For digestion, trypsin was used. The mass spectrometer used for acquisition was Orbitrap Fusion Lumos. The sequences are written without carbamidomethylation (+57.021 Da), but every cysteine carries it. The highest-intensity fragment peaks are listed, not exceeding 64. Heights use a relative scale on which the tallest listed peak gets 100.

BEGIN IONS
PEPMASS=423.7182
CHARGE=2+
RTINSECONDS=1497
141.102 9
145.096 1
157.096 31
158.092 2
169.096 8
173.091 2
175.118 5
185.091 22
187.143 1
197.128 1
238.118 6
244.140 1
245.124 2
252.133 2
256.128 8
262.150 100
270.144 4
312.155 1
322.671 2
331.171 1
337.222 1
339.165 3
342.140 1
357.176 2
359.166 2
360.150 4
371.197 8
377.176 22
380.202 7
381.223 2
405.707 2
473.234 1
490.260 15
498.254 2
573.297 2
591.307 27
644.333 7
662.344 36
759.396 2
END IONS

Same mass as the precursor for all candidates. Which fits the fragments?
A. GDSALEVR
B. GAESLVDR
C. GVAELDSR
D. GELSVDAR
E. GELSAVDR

Best fit: C

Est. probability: 99%
Annotated peaks: 157.10 -> b2, 158.09 -> y1-NH3, 175.12 -> y1, 244.14 -> y2-H2O, 245.12 -> y2-NH3, 262.15 -> y2, 339.17 -> b4-H2O, 357.18 -> b4, 359.17 -> y3-H2O, 360.15 -> y3-NH3, 377.18 -> y3, 473.23 -> y4-NH3, 490.26 -> y4